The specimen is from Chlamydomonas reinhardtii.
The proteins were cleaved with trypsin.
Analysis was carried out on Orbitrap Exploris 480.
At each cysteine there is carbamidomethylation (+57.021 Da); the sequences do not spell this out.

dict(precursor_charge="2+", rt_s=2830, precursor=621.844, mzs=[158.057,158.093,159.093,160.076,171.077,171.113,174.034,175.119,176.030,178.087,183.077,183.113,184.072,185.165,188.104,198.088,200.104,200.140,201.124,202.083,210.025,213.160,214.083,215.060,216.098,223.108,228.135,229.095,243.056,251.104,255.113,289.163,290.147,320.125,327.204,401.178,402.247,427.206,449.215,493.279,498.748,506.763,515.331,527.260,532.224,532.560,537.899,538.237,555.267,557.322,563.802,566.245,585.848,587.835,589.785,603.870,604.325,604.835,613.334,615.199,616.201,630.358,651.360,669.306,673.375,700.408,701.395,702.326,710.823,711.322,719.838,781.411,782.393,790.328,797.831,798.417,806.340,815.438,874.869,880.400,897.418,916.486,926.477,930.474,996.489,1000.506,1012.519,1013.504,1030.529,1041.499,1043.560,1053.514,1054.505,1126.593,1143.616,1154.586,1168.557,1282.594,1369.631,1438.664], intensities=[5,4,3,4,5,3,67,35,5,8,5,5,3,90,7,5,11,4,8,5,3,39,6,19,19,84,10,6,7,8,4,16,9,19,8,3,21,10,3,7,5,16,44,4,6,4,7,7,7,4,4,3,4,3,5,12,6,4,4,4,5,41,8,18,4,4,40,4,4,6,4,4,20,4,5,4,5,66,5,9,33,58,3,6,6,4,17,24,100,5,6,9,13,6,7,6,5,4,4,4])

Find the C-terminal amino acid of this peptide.
R = arginine.

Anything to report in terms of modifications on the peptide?
No, nothing to report.

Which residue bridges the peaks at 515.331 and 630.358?
The peaks are 115.027 apart, matching aspartate (D) with residue mass 115.027.

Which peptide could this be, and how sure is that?
1. VLDERDNLIR (probable, 90%)

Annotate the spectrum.
ion	m/z
y1 +R	175.119
y4 +NLI	515.331
y5 +D	630.358
y8 +DER	1030.529
y9 +L	1143.616
b2 +VL	213.160
b5 +DER	613.334
y1-NH3	158.093
y8-H2O	1012.519
y8-NH3	1013.504
y8-H2O 2+	506.763
y9-NH3	1126.593
y9-NH3 2+	563.802
a2	185.165
internal DER	401.178

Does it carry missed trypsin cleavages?
The sequence shows 1: after R5.

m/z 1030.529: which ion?
Identity of m/z 1030.529: y8 - the last 8 residues (DERDNLIR), charge 1+.

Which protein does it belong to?
ATP synthase subunit b', chloroplastic (ATPF2, A8J785), residues 99 to 108.